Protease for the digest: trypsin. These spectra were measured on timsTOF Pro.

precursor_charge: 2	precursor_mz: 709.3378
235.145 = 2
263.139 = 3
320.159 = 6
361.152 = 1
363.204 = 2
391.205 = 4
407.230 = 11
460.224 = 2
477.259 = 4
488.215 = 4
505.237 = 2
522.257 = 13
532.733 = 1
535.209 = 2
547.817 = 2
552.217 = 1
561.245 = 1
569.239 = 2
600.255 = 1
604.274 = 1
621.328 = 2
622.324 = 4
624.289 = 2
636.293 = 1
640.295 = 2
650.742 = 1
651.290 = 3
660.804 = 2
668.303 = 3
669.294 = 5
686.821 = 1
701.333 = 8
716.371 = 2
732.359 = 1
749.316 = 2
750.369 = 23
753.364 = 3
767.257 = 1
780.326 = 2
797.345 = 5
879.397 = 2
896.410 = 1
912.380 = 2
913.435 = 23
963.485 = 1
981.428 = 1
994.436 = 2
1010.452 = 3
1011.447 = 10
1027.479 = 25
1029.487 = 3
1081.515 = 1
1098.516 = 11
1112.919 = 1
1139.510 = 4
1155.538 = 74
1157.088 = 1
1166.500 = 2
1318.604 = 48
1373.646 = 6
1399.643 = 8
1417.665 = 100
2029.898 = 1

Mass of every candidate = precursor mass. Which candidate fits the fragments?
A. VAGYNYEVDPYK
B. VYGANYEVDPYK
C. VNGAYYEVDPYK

Choose B, VYGANYEVDPYK. b and y ions matched: 14 for A, 17 for B and 11 for C.

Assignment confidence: 99%
Explained peaks:
407.230	y3 +PYK
522.257	y4 +D
621.328	y5 +V
750.369	y6 +E
913.435	y7 +Y
1027.479	y8 +N
1098.516	y9 +A
1155.538	y10 +G
1318.604	y11 +Y
263.139	b2 +VY
320.159	b3 +G
391.205	b4 +A
505.237	b5 +N
668.303	b6 +Y
797.345	b7 +E
896.410	b8 +V
1011.447	b9 +D
732.359	y6-H2O
1010.452	y8-NH3
488.215	b5-NH3
651.290	b6-NH3
780.326	b7-NH3
879.397	b8-NH3
235.145	a2
363.204	a4
1417.665	prec